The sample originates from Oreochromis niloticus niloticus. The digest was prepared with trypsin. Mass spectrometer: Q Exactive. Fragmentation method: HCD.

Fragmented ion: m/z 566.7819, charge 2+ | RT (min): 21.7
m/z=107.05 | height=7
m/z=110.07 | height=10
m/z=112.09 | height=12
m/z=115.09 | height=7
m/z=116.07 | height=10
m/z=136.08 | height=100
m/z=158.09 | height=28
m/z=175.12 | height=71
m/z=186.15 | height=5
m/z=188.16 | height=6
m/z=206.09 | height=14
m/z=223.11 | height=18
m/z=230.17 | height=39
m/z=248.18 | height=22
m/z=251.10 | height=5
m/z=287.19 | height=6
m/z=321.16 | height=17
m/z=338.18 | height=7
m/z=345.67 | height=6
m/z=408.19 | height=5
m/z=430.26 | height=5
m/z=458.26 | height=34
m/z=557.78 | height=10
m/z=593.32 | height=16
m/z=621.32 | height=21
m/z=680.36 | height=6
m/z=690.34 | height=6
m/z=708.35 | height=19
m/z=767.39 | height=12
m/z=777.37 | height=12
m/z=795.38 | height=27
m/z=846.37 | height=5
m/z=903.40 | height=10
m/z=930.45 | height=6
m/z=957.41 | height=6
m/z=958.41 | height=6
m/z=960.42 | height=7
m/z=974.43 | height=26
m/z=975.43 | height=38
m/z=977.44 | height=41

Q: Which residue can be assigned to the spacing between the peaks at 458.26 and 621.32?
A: Taking the difference yields 163.06, in agreement with tyrosine (Y), residue mass 163.06.

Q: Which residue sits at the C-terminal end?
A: That is arginine (R).

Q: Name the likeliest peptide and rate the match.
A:
- (tmt)-GGNYSSYR (99%)

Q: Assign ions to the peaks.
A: 175.12 is y1, 338.18 is y2, 846.37 is y7, 287.19 is b1, 458.26 is b3, 621.32 is b4, 708.35 is b5, 795.38 is b6, 158.09 is y1-17, 321.16 is y2-17, 408.19 is y3-17, 690.34 is b5-18, 777.37 is b6-18, 430.26 is a3, 593.32 is a4, 680.36 is a5, 767.39 is a6, 557.78 is parent-18^2+, 223.11 is int YS-28, 251.10 is int YS, 112.09 is immonium R-17, 136.08 is immonium Y, 230.17 is intact tag

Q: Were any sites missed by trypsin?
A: No site was missed.